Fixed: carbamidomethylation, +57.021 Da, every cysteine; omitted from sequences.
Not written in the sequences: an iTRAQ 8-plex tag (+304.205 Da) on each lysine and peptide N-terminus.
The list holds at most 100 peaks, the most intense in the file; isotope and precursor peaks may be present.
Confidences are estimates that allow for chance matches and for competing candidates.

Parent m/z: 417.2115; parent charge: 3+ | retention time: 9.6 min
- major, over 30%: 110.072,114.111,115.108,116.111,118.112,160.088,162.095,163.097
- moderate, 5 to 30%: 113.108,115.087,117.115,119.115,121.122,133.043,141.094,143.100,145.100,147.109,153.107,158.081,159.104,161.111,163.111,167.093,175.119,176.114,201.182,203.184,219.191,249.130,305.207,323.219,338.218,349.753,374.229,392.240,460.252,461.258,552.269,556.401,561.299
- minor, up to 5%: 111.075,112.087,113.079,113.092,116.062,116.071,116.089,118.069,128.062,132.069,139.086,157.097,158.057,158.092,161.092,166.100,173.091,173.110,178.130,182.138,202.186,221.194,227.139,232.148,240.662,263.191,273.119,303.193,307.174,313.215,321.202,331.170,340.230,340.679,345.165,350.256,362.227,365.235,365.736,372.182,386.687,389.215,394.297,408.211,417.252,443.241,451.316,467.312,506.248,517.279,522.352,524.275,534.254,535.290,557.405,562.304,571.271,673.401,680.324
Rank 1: SCHTAVDR
Confidence: 0.99
Modifications: only the fixed ones | Theoretical neutral mass: 1248.6188 Da | Backbone bonds with an ion: 6 of 7 | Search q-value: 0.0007 | Observed mass: 1248.613 Da
Ion assignments:
110.07: immonium H
111.08: immonium H iso1
112.09: immonium R-NH3
113.11: reporter
114.11: reporter
115.11: reporter
116.11: reporter
117.12: reporter
118.11: reporter
119.12: reporter
121.12: reporter
133.04: immonium C(cam)
158.09: y1-NH3
175.12: y1
273.12: y2-NH3
340.68: y6-H2O 2+
345.17: b3 2+
372.18: y3-NH3
386.69: b4-H2O 2+
389.22: y3
392.24: b1
460.25: y4
461.26: y4 iso1
524.28: a2
534.25: b2-H2O
552.27: b2
561.30: y5
562.30: y5 iso1

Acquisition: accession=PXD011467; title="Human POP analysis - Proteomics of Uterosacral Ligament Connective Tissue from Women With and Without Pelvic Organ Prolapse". Sampled organism(s): Homo sapiens. Recorded for this sample: material: uterosacral ligament connective tissue. Digestion: trypsin. Measurements were performed with Q Exactive as the instrument.